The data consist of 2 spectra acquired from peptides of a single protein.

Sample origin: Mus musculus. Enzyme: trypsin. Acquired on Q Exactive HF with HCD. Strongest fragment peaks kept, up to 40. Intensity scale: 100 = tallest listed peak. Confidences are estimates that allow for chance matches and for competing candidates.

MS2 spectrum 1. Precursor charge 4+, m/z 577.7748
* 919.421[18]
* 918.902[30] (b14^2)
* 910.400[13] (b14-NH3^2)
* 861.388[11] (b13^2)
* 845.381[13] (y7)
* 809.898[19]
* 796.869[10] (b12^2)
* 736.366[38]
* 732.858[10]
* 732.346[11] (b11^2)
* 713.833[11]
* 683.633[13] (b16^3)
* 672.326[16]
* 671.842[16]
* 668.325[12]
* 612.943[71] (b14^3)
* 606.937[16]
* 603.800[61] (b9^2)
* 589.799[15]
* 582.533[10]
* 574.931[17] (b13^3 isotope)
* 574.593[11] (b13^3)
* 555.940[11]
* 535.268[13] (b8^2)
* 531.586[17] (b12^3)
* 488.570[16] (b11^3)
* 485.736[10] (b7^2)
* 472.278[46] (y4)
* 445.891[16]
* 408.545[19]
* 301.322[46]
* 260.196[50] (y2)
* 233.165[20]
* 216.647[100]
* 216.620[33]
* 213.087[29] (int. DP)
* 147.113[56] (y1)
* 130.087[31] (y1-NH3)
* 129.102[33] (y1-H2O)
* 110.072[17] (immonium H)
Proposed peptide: ERMRPYHVHQEEEDPDIK 99%

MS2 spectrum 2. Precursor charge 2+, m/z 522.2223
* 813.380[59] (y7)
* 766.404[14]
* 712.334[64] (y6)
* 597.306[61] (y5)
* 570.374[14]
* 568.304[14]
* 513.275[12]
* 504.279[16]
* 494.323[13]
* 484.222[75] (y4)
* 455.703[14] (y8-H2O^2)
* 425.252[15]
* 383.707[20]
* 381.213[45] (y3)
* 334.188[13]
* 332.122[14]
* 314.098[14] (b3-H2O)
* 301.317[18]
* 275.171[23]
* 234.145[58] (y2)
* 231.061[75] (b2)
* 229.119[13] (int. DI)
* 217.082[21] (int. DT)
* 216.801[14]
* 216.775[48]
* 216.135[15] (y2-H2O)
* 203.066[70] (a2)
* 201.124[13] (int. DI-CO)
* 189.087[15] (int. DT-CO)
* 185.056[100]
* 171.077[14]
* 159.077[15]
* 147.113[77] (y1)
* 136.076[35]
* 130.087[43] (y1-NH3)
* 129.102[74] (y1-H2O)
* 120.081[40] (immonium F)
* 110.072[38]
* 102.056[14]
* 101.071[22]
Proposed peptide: DDTDICFSK 99%

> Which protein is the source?
Ras-specific guanine nucleotide-releasing factor 2 (Rasgrf2, P70392).

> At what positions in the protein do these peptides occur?
ERMRPYHVHQEEEDPDIK (190-207), DDTDICFSK (621-629).

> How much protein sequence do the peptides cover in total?
That is 27 of 1189 residues, so 2%.